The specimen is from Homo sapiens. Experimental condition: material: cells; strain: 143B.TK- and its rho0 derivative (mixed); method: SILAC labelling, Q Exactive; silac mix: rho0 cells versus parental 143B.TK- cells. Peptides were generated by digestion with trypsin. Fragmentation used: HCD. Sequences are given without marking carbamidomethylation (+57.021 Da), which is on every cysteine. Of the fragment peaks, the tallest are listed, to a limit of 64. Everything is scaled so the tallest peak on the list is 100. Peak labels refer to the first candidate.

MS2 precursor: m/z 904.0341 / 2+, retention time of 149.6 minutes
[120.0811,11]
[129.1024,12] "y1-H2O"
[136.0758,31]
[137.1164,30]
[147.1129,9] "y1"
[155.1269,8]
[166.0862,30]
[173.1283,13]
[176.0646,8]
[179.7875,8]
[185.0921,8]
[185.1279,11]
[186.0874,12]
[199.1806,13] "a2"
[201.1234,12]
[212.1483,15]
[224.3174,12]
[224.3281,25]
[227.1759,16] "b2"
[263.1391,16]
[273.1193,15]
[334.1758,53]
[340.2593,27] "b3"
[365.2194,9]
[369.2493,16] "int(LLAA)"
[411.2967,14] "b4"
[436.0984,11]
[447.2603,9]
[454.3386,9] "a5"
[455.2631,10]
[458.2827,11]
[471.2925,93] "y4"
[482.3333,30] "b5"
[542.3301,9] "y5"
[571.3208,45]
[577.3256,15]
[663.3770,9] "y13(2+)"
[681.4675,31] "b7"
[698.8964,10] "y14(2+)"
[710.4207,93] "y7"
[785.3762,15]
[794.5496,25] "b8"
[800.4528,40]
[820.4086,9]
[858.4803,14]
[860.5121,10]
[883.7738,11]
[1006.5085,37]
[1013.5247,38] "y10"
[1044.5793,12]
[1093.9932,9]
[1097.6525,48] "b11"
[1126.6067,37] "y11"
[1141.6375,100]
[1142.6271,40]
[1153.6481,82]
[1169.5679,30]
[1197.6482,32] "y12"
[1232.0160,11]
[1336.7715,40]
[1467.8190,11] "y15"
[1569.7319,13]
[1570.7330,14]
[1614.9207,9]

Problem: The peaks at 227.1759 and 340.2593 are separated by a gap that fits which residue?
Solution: A gap of 113.0834 fits leucine or isoleucine (L/I), residue mass 113.0841.

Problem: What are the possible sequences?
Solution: LLLAAKALSTDPAAPNLK
Estimated probability: 90%

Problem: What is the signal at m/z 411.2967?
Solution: m/z 411.2967 corresponds to b4, i.e. the first 4 residues (LLLA), charge 1+.